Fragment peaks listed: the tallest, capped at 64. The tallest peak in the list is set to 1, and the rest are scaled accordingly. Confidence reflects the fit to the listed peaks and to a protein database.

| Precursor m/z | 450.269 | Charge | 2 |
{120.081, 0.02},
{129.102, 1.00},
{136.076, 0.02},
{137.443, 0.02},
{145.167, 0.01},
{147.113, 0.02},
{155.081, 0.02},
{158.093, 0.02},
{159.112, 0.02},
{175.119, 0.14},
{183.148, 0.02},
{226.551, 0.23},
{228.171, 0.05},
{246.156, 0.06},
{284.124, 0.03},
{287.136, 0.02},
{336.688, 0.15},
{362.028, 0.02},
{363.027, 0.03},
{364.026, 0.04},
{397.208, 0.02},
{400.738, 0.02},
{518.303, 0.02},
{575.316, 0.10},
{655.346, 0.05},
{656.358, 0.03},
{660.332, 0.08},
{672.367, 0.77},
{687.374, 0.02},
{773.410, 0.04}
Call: KVPESLAR [strong]
Mods: none | Chemical formula: C39H70N12O12 | Calculated monoisotopic mass: 898.5236 Da | Explained intensity: 43% | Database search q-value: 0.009 | Order not fixed by the main ion series: K1-V2, E4-L6
Annotation: 175.119: y1; 246.156: y2; 575.316: y5; 672.367: y6; 336.688: y6^2+; 228.171: b2; 158.093: y1-17; 655.346: y6-17

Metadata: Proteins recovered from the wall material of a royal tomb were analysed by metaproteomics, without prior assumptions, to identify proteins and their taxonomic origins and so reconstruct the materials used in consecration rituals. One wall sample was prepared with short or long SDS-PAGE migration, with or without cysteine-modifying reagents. Recorded for this sample: material: tomb wall material. Digestion enzyme: trypsin. MS2 spectra: HCD, acquired on Orbitrap Exploris 480.